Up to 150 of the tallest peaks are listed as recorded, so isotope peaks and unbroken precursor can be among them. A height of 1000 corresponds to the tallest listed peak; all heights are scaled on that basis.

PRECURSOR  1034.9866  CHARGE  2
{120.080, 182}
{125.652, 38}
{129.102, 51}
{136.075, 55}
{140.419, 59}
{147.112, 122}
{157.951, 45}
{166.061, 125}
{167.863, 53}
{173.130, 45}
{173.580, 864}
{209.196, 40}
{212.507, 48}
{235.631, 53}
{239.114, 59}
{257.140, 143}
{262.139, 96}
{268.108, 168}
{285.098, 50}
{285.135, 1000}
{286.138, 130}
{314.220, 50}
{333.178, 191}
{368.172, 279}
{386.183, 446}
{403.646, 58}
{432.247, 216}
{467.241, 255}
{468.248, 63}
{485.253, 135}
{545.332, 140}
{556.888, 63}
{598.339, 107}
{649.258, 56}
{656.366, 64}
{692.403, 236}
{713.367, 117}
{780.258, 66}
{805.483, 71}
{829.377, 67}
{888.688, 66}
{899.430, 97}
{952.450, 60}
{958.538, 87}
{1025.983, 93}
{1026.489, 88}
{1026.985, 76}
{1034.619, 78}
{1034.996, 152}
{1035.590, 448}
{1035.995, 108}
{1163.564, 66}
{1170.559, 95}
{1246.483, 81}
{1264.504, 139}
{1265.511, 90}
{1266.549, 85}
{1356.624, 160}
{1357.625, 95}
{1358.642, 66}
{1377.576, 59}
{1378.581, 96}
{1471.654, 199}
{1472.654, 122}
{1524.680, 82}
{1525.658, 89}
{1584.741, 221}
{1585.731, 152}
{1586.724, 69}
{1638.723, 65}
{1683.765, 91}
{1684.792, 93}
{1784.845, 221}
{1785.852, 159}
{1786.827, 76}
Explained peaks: 147.112 y1 +K; 262.139 y2 +D; 333.178 y3 +A; 432.247 y4 +V; 545.332 y5 +L; 692.403 y6 +F; 805.483 y7 +I; 1170.559 y10 +C[+45.9877]SE; 1356.624 y12 +GE; 1471.654 y13 +D; 1584.741 y14 +I; 1784.845 y16 +TV; 285.135 b2 +FH; 386.183 b3 +T; 485.253 b4 +V; 598.339 b5 +I; 713.367 b6 +D; 899.430 b8 +GE; 1264.504 b11 +C[+45.9877]SE; 1377.576 b12 +I; 1524.680 b13 +F; 129.102 y1-H2O; 952.450 y17-H2O++; 368.172 b3-H2O; 467.241 b4-H2O; 1246.483 b11-H2O; 257.140 a2; 1025.983 precursor-H2O++; 1034.996 precursor++; 239.114 int(HT); 120.080 immonium F; 286.138 b2 isotope; 468.248 b4-H2O isotope; 1026.489 precursor-H2O++ isotope; 1026.985 precursor-H2O++ 2nd isotope; 1265.511 b11 isotope; 1357.625 y12 isotope; 1378.581 b12 isotope; 1472.654 y13 isotope; 1585.731 y14 isotope; 1586.724 y14 2nd isotope; 1785.852 y16 isotope
Ranking:
1. FHTVIDGEC[+45.9877]SEIFLVADK (secure, 99%)
Modified residues: methylthio (MMTS) blocking on C9; Theoretical neutral mass: 2067.9645 Da; Precursor error: -2.9 ppm; Protein match: Major urinary protein 4 (Mup4, P11590); Location: 72-89; Organism: Mus musculus

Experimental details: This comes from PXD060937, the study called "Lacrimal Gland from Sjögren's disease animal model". The origin of the sample is Mus musculus. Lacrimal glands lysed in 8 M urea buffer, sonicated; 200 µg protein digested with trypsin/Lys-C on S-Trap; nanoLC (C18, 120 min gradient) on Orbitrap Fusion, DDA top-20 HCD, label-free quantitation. Experimental condition: material: lacrimal gland; strain: NOR/LtJ (NOD-derived); health: Sjögren's disease model (dry eye); time: 38 weeks of age; extract: urea lysate, S-Trap tryptic digest. The proteins underwent trypsin digestion. The instrument was Orbitrap Fusion ETD, and the fragmentation method was HCD.